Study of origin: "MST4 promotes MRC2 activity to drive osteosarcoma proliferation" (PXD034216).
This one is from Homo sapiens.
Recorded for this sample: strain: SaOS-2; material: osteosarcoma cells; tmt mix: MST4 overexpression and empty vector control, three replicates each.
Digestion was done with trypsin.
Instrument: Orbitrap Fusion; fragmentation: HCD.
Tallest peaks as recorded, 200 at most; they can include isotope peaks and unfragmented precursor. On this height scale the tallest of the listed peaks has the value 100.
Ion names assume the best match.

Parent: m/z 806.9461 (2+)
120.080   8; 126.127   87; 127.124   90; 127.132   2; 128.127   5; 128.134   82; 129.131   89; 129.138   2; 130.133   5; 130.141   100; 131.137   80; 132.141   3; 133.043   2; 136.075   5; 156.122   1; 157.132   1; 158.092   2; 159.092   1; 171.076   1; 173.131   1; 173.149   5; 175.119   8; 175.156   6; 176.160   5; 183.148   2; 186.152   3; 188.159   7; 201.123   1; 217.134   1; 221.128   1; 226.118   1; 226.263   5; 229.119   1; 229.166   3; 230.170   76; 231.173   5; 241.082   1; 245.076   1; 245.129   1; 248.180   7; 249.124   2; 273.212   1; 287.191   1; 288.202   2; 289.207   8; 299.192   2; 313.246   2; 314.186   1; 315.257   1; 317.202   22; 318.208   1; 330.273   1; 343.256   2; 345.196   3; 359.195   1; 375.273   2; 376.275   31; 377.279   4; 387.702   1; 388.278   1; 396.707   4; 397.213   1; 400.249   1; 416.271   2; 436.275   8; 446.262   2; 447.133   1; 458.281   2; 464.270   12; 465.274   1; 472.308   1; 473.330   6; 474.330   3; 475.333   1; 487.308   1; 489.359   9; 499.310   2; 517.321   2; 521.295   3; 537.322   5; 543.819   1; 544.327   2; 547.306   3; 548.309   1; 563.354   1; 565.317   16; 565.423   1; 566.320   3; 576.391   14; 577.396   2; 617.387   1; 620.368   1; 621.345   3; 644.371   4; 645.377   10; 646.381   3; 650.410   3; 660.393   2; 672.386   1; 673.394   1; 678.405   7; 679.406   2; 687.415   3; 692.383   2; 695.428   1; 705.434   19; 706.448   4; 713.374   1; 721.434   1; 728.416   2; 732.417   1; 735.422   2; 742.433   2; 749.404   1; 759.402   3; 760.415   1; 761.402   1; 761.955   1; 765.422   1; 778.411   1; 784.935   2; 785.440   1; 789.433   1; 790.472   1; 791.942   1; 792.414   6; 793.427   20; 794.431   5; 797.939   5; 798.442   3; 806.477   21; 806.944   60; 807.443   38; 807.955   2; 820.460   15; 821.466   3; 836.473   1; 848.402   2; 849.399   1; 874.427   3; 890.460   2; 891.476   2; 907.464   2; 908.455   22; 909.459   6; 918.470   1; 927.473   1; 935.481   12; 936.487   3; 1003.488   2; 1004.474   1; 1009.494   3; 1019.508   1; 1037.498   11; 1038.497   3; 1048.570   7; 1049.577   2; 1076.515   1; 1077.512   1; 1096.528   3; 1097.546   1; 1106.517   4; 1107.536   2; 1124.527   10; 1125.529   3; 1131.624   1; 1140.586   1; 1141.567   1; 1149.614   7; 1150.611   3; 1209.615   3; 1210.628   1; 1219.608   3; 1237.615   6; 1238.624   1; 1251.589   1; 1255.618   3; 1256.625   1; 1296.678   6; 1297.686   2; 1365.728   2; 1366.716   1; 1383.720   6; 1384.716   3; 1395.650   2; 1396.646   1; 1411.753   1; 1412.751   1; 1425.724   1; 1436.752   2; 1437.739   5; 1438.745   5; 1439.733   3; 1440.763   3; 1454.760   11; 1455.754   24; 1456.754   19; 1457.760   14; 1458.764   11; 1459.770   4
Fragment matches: y(1) (376.275), y(2) (489.359), y(3) (576.391), y(4) (705.434), y(5) (820.460), y(6) (935.481), y(7) (1048.570), y(8) (1149.614), y(9) (1296.678), b(1) (317.202), b(2) (464.270), b(3) (565.317), b(4) (678.405), b(5) (793.427), b(6) (908.455), b(7) (1037.498), b(8) (1124.527), b(9) (1237.615), b(2)-H2O (446.262), b(3)-H2O (547.306), b(4)-H2O (660.393), b(8)-H2O (1106.517), b(9)-H2O (1219.608), a(1) (289.207), a(2) (436.275), a(3) (537.322), a(4) (650.410), a(8) (1096.528), a(9) (1209.615), precursor-H2O(2+) (797.939), precursor(2+) (806.944), int. SL (201.123), int. FT-CO (221.128), int. LD (229.119), int. DE (245.076), int. FT (249.124), int. DDES (447.133), F immonium (120.080), intact tag (230.170), reporter (126.127), reporter (127.124), reporter (127.132), reporter (128.127), reporter (128.134), reporter (129.131), reporter (129.138), reporter (130.133), reporter (130.141), reporter (131.137), reporter M+1 (132.141), intact tag M+1 (231.173), b(1) M+1 (318.208), y(1) M+1 (377.279), b(2) M+1 (465.274), b(3)-H2O M+1 (548.309), b(3) M+1 (566.320), y(3) M+1 (577.396), b(4) M+1 (679.406), b(5) M+1 (794.431), precursor-H2O(2+) M+1 (798.442), precursor(2+) M+1 (807.443), y(5) M+1 (821.466), b(6) M+1 (909.459), y(6) M+1 (936.487), b(7) M+1 (1038.497), y(7) M+1 (1049.577), b(8) M+1 (1125.529), y(8) M+1 (1150.611), a(9) M+1 (1210.628), b(9) M+1 (1238.624), y(9) M+1 (1297.686)
Candidate sequences:
1) (+229.16)-SFTLDDESLK(+229.16), 0.99
Modified residues: a TMT 6/10/11-plex tag on the N-terminus and a TMT 6/10/11-plex tag on K10
Theoretical neutral mass: 1611.8761 Da
Precursor error: +0.9 ppm
Intensity explained: 75%
Backbone bonds with an ion: 9 of 9
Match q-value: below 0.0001
Source protein: Proline and serine-rich protein 2 (PROSER2, Q86WR7)
Species: Homo sapiens
Precursor neutral mass: 1611.878 Da
Order not fixed by the main ion series: none